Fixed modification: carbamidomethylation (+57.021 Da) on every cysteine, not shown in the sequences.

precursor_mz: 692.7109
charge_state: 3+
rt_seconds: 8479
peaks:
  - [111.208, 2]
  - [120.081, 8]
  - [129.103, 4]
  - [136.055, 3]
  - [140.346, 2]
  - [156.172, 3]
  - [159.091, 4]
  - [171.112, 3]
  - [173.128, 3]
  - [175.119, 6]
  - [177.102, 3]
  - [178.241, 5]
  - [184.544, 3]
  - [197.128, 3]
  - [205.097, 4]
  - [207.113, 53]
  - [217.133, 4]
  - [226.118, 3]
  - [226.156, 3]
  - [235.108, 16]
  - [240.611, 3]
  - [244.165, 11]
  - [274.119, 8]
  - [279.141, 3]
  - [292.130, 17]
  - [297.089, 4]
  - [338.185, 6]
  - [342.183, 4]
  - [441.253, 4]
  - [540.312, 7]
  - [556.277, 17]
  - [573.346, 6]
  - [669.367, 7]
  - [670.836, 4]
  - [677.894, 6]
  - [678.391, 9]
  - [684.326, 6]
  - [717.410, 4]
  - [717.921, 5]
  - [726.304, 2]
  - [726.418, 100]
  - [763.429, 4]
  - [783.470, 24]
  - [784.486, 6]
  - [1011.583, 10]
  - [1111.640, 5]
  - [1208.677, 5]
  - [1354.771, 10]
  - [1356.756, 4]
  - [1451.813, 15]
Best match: SFGFSVPPFVDLPISNKPK, fairly high, 90%
Modified residues: none | Elemental formula: C100H150N22O26 | Intensity explained: 77% | Backbone bonds with an ion: 7 of 18 | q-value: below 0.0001 | From protein: ATP-dependent RNA helicase (B0511.6, O61815) | Residues: 501-519 | Protein's organism: Caenorhabditis elegans | Observed mass: 2075.111 Da
Labelled peaks:
immonium F: 120.081
y1-H2O: 129.103
int(FG-CO): 177.102
int(VP): 197.128
int(FG): 205.097
a2: 207.113
y2-H2O: 226.156
b2: 235.108
y2: 244.165
b3-H2O: 274.119
b3: 292.130
int(PPF): 342.183
int(VPPF): 441.253
int(PISNK): 540.312
int(PPFVD): 556.277
y12-NH3++: 669.367
y12++: 677.894
y12++ 13C: 678.391
y13-H2O++: 717.410
y13++: 726.418
y7: 783.470
y9: 1011.583
y12: 1354.771
y13: 1451.813

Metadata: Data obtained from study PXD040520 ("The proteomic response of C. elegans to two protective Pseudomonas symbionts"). The sample was prepared from Caenorhabditis elegans. Experimental condition: material: whole body; genotype: wild type; treatment: Escherichia coli OP50 (control); time: 12 h post L4 (young adult); medium: peptone-free medium plates. Digestion of the proteins employed trypsin. Recorded with HCD fragmentation (instrument: Orbitrap Fusion Lumos).